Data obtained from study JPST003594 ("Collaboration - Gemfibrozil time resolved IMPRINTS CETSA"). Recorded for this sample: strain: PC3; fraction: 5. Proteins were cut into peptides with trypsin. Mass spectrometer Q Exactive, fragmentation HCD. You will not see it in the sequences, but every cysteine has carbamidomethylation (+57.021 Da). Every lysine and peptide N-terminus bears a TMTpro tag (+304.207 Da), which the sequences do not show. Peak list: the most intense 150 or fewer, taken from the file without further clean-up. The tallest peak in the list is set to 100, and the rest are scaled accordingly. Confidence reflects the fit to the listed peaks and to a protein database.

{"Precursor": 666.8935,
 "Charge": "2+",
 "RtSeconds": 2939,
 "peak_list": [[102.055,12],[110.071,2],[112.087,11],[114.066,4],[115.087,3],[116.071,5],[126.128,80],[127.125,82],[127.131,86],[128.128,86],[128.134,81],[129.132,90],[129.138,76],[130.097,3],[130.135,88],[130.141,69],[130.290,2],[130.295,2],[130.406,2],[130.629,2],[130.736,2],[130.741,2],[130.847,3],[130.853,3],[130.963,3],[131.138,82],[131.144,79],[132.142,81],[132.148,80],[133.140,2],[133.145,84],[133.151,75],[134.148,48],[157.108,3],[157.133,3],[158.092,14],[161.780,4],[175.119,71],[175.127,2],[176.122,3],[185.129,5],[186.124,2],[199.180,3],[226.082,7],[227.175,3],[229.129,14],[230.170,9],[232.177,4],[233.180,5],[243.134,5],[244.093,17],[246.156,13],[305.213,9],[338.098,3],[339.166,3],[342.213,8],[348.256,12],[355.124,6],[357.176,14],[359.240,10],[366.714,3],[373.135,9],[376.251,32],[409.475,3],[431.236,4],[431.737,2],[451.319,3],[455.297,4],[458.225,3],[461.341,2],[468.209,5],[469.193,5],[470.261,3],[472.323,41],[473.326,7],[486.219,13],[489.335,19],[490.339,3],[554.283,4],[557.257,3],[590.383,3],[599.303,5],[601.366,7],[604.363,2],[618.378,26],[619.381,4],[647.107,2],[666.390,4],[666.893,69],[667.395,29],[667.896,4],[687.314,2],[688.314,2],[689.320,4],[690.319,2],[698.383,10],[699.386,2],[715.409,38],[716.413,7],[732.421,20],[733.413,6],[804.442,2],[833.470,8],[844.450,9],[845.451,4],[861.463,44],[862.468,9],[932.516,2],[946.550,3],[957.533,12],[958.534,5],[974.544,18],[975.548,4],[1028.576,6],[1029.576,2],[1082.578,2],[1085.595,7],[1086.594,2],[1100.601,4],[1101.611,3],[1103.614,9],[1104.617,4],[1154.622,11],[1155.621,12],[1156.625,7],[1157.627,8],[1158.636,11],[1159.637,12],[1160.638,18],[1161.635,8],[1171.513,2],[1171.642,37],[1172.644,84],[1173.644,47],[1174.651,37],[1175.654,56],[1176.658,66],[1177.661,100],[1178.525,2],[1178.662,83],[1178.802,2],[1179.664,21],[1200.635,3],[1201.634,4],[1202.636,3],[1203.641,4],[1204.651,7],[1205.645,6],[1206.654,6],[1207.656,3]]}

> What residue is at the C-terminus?
That is arginine (R).

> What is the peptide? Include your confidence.
AIENELLAR [99%]

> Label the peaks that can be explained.
129.132 -> reporter ion | 130.135 -> reporter ion | 127.131 -> reporter ion | 128.128 -> reporter ion | 133.145 -> reporter ion | 131.138 -> reporter ion | 127.125 -> reporter ion | 132.142 -> reporter ion | 128.134 -> reporter ion | 132.148 -> reporter ion | 126.128 -> reporter ion | 131.144 -> reporter ion | 129.138 -> reporter ion | 133.151 -> reporter ion | 175.119 -> y1 | 130.141 -> reporter ion | 666.893 -> prec^2+ | 134.148 -> reporter ion | 861.463 -> b5 | 472.323 -> y4 | 715.409 -> y6 | 376.251 -> b1 | 667.395 -> prec^2+ isotope | 618.378 -> b3 | 732.421 -> b4 | 489.335 -> b2 | 974.544 -> b6 | 158.092 -> y1-NH3 | 357.176 -> internal IEN | 229.129 -> y2-NH3 | 246.156 -> y2 | 486.219 -> internal IENE | 957.533 -> y8 | 348.256 -> a1 | 102.055 -> imm(E) | 112.087 -> imm(R-NH3) | 359.240 -> y3 | 698.383 -> y6-NH3 | 373.135 -> internal ENE | 844.450 -> y7 | 862.468 -> b5 isotope | 305.213 -> tag ion | 342.213 -> y3-NH3 | 833.470 -> a5 | 601.366 -> y5 | 473.326 -> y4 isotope | 716.413 -> y6 isotope | 355.124 -> internal ENE-H2O | 958.534 -> y8 isotope | 455.297 -> y4-NH3 | 845.451 -> y7 isotope | 975.548 -> b6 isotope | 667.896 -> prec^2+ 2nd isotope | 619.381 -> b3 isotope | 490.339 -> b2 isotope | 470.261 -> y8-H2O^2+ | 157.108 -> y1-H2O | 590.383 -> a3 | 176.122 -> y1 isotope | 339.166 -> internal IEN-H2O | 946.550 -> a6 | 699.386 -> y6-NH3 isotope | 133.140 -> reporter ion | 461.341 -> a2

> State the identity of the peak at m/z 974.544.
m/z 974.544 = b6; the first 6 residues (AIENEL), charge 1+.

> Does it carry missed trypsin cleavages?
It has none.